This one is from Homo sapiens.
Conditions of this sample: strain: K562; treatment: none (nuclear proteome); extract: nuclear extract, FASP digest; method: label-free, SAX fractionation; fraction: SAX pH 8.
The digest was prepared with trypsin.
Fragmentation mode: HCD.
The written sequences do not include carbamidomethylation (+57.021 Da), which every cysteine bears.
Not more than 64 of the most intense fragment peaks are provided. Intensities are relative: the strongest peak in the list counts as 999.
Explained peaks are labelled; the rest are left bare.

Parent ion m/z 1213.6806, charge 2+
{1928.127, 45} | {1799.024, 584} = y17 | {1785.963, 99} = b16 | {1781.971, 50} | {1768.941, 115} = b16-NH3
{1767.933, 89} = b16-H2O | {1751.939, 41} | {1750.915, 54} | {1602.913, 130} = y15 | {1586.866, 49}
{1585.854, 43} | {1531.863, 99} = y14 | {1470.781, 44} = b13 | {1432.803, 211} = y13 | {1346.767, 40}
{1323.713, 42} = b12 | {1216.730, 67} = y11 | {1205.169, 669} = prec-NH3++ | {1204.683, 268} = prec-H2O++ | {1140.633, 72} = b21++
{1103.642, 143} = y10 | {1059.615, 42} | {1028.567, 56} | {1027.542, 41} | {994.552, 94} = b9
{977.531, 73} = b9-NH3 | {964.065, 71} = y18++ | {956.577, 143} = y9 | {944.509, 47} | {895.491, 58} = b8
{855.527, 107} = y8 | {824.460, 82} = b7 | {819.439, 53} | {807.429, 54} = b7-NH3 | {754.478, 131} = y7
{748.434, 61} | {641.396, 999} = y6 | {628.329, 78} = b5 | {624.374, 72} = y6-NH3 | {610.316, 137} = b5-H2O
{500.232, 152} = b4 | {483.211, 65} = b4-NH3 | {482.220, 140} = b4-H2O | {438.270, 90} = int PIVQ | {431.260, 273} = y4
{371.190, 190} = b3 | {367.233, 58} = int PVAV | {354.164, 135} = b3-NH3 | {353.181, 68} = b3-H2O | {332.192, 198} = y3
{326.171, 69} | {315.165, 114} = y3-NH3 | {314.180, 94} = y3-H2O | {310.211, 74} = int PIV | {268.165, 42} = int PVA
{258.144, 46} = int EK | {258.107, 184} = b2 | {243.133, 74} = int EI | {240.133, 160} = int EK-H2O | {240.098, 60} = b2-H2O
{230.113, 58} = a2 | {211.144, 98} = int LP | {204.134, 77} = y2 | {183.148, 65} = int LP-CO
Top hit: QEIEKPVAVSELFTTLPIVQGK
Reliability: 0.99
Modifications: none
Molecular formula: C111H184N26O34
Theoretical neutral mass: 2425.3468 Da
Taxon: Homo sapiens
Measured neutral mass: 2425.347 Da
Residues whose order the peaks leave open: Q1-E2, P6-V7, S10-E11, P17-I18